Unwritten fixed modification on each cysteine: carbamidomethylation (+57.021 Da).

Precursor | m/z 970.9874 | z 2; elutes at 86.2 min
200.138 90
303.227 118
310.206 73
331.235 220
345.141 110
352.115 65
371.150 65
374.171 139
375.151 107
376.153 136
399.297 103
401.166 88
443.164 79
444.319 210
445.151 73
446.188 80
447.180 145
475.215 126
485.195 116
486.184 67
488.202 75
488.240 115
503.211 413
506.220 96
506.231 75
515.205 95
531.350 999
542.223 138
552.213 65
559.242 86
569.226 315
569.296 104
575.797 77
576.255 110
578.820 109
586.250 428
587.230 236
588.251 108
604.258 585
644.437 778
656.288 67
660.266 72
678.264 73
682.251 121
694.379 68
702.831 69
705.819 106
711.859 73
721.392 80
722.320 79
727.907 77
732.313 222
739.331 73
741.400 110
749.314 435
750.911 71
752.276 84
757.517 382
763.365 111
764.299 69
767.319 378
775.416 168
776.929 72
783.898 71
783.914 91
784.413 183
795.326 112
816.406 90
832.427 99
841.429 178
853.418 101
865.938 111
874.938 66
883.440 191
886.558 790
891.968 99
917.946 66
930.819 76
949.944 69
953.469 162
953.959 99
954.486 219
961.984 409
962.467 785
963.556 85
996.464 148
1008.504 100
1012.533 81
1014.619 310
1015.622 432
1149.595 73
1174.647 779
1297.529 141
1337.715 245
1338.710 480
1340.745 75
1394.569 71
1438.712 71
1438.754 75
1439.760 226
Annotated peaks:
  331.235 y3 +LAK
  444.319 y4 +L
  531.350 y5 +S
  644.437 y6 +L
  757.517 y7 +I
  886.558 y8 +E
  1014.619 y9 +Q
  1174.647 y10 +C
  1337.715 y11 +Y
  1438.754 y12 +T
  783.914 y13 2+ +Q
  841.429 y14 2+ +D
  375.151 b4
  503.211 b5 +Q
  604.258 b6 +T
  767.319 b7 +Y
  1297.529 b11
  200.138 y2-H2O
  578.820 y10-H2O 2+
  832.427 y14-H2O 2+
  883.440 y15-NH3 2+
  485.195 b5-H2O
  486.184 b5-NH3
  586.250 b6-H2O
  587.230 b6-NH3
  749.314 b7-H2O
  475.215 a5
  739.331 a7
  961.984 parent-H2O 2+
  962.467 parent-NH3 2+
  345.141 internal-TDQ
  446.188 internal-TDQT
Best candidate: ASTDQTYCQEILSLLAK - 0.99
Modifications: only the fixed ones
Matched intensity: 57%
Bonds covered: 12 of 16
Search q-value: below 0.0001
Order not shown by the fragments: A1-T3, L15-K17

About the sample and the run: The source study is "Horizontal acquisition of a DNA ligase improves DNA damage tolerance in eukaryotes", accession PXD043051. The sample was prepared from Adineta vaga. Recorded for this sample: material: whole animal soluble protein extract. The proteins had been digested by trypsin. Data were collected on timsTOF Pro.